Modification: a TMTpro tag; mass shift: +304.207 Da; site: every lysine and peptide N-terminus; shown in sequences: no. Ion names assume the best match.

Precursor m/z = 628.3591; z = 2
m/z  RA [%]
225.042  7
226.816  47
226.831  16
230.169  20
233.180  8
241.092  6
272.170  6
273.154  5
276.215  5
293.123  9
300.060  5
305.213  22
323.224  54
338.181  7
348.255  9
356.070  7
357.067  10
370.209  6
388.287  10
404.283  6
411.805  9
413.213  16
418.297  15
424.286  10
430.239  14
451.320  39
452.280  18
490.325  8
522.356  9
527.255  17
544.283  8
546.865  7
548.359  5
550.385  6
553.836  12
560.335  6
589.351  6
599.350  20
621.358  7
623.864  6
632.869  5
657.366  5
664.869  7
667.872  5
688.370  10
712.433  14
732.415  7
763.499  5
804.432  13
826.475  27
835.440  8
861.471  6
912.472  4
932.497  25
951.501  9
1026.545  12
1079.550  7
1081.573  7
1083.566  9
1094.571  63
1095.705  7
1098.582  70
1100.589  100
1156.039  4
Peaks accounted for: b4 = 826.475 | tag ion = 305.213 | b2 = 599.350 | b1 = 452.280 | y5-NH3 = 527.255 | y4-NH3 = 413.213 | b3 = 712.433 | y4 = 430.239 | y7 = 804.432 | a1 = 424.286 | y5 = 544.283 | y6 = 657.366
Peptide candidates: {"FFINPTGR": "95%"}
Theoretical neutral mass: 1254.7045 Da
Precursor error: -0.7 ppm
Bond coverage: 4 of 7
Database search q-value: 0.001
Protein: S-adenosylmethionine synthase (metK, Q6MPK2)
Protein positions: 223-230
Observed mass: 1254.704 Da
Residues the ladder does not order: P5-R8

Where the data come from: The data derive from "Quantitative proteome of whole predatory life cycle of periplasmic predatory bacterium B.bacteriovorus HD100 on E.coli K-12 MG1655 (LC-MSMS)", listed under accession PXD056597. The sample material stems from Bdellovibrio bacteriovorus HD100. Conditions of this sample: strain: HD100 and K-12 MG1655; material: cell pellet; genotype: wild type; medium: Ca/HEPES buffer. Proteolysis: trypsin. The measurements were made on Orbitrap Fusion Lumos.